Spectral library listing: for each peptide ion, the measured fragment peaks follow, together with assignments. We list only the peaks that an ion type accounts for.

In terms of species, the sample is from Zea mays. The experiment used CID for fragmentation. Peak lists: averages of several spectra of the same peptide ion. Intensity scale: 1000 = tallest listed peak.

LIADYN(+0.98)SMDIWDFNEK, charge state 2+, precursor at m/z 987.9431
- 298.210 (105) (b3)
- 300.152 (103) (internal IAD)
- 390.193 (208) (y3)
- 413.233 (464) (b4)
- 463.215 (283) (internal IADY)
- 537.258 (342) (y4)
- 548.298 (399) (a5)
- 558.281 (91) (b5-18)
- 576.294 (488) (b5)
- 652.286 (884) (y5)
- 691.321 (125) (b6)
- 760.342 (87) (b7-18)
- 778.351 (268) (b7)
- 781.818 (305) (y12^2+)
- 838.357 (1000) (y6)
- 839.326 (159) (y13^2+)
- 865.839 (102) (y14-18^2+)
- 866.331 (109) (y14-17^2+)
- 874.847 (378) (y14^2+)
- 931.384 (143) (y15^2+)
- 951.442 (253) (y7)
- 952.459 (200) (y7 13C)
- 979.429 (175) (p-17^2+)
- 1024.416 (166) (b9)
- 1066.468 (266) (y8)
- 1137.502 (130) (b10)
- 1197.509 (315) (y9)
- 1284.539 (175) (y10)
- 1399.570 (379) (y11)
- 1562.629 (121) (y12)
Probability correct: 99%

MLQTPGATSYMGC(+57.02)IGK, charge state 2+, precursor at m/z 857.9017
- 373.186 (287) (b3)
- 456.217 (404) (b4-18)
- 459.231 (80) (y4-18)
- 474.231 (1000) (b4)
- 534.271 (107) (y5)
- 621.278 (753) (y12^2+)
- 665.300 (197) (y6)
- 671.803 (226) (y13^2+)
- 672.298 (301) (y13^2+ 13C)
- 726.821 (210) (y14-18^2+)
- 735.821 (94) (y14^2+)
- 783.366 (90) (b8-17)
- 828.361 (121) (y7)
- 848.882 (647) (p-18^2+)
- 915.392 (110) (y8)
- 1016.438 (109) (y9)
- 1017.442 (135) (y9 13C)
- 1241.547 (908) (y12)
- 1342.604 (187) (y13)
Probability correct: 99%

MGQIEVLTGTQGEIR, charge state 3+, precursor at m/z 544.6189
- 288.195 (103) (y2)
- 317.123 (426) (b3)
- 422.215 (108) (y8-18^2+)
- 474.260 (576) (y4)
- 559.244 (631) (b5)
- 585.291 (305) (y5-17)
- 602.316 (640) (y5)
- 658.314 (411) (b6)
- 703.361 (405) (y6)
- 760.385 (1000) (y7)
- 843.421 (486) (y8-18)
- 861.432 (982) (y8)
- 956.500 (263) (y9-18)
- 974.512 (201) (y9)
Probability correct: 99%